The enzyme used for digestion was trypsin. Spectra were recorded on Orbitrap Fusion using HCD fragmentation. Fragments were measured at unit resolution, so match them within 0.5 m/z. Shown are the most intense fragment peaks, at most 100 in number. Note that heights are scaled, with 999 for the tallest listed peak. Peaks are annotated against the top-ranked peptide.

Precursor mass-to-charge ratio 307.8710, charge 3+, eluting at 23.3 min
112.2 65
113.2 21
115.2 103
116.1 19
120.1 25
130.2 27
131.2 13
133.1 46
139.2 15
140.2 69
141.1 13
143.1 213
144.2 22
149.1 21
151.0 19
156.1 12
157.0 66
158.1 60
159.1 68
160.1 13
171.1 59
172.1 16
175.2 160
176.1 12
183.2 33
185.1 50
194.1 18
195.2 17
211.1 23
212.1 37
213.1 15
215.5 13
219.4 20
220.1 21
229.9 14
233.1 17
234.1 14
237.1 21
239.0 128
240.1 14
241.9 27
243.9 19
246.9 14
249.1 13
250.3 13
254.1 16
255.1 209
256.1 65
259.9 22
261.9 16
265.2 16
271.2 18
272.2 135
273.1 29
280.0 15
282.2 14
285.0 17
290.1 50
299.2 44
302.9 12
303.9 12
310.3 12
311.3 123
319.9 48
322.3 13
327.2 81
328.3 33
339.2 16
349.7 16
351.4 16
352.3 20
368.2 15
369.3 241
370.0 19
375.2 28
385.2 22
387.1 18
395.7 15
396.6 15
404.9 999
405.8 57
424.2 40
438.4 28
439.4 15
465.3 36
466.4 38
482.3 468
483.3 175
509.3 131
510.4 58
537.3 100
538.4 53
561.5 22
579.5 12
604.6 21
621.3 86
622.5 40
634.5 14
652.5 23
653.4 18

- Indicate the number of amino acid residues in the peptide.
  The peptide has 8 residues.

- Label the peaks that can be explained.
  175.2: y1, 272.2: y2, 385.2: y3, 482.3: y4, 369.3: y6 2+, 404.9: y7 2+, 185.1: b2, 537.3: b5, 255.1: y2-NH3, 621.3: y5-NH3, 483.3: y4 13C, 622.5: y5-NH3 13C

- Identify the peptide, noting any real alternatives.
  {"IAVRPIPR": "almost certain"}